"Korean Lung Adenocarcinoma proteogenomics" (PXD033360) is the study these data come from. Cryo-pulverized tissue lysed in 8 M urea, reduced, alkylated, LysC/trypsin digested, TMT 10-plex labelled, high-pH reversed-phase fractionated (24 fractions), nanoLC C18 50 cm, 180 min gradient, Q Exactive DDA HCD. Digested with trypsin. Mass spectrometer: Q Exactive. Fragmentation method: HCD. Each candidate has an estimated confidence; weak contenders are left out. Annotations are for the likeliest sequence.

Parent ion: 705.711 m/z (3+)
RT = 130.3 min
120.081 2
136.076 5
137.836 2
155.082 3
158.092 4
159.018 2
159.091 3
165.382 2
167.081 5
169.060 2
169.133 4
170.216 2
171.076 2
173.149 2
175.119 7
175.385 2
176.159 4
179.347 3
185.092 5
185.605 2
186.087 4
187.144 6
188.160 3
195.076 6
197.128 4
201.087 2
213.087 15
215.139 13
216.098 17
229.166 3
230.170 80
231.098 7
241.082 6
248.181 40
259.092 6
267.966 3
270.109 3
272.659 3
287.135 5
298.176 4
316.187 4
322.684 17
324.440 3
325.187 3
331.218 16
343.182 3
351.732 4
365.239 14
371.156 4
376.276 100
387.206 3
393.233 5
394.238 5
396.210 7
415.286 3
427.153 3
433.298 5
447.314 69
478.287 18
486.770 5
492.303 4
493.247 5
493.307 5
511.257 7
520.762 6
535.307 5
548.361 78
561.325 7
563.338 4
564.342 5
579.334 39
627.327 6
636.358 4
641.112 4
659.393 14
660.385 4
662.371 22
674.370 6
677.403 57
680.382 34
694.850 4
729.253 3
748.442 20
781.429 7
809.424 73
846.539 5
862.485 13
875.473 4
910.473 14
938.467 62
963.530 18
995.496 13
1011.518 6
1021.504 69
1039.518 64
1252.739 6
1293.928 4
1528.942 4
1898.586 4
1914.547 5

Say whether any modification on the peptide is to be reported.
Yes. What should be reported: a TMT 6/10/11-plex tag on the N-terminus, deamidation on Q5 and a TMT 6/10/11-plex tag on K15.

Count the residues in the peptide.
15 residues.

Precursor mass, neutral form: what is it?
2114.111 Da [(m/z − 1.00728) × 3].

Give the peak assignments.
376.276 y1, 230.170 tag ion, 548.361 y3, 809.424 b5, 1021.504 b7-H2O, 447.314 y2, 1039.518 b7, 938.467 b6, 677.403 y4, 579.334 b3, 680.382 b4, 662.371 b4-H2O, 748.442 y5, 963.530 y7, 478.287 b2, 216.098 internal TN, 331.218 b1, 213.087 internal TQ(deam)-H2O, 910.473 a6, 659.393 y4-H2O, 862.485 y6, 215.139 internal TI, 781.429 a5, 561.325 b3-H2O, 231.098 internal TQ(deam), 1011.518 a7, 259.092 internal Q(deam)E, 241.082 internal Q(deam)E-H2O, 187.144 internal TI-CO, 287.135 internal TNA, 197.128 internal TI-H2O, 298.176 internal TIT-H2O, 158.092 internal NA-CO, 316.187 internal TIT, 186.087 internal NA, 120.081 immonium F, 201.087 internal AE

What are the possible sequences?
(tmt)-TFTTQ(deam)ETITNAETAK(tmt) - secure, 99%

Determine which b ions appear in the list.
b1, b2, b3, b4, b5, b6 and b7.

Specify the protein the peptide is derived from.
Glucose-6-phosphate isomerase (GPI, P06744), residues 212 to 226.

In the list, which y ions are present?
y1, y2, y3, y4, y5, y6 and y7.

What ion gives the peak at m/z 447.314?
The ion y2 accounts for m/z 447.314: the last 2 residues (AK), charge 1+.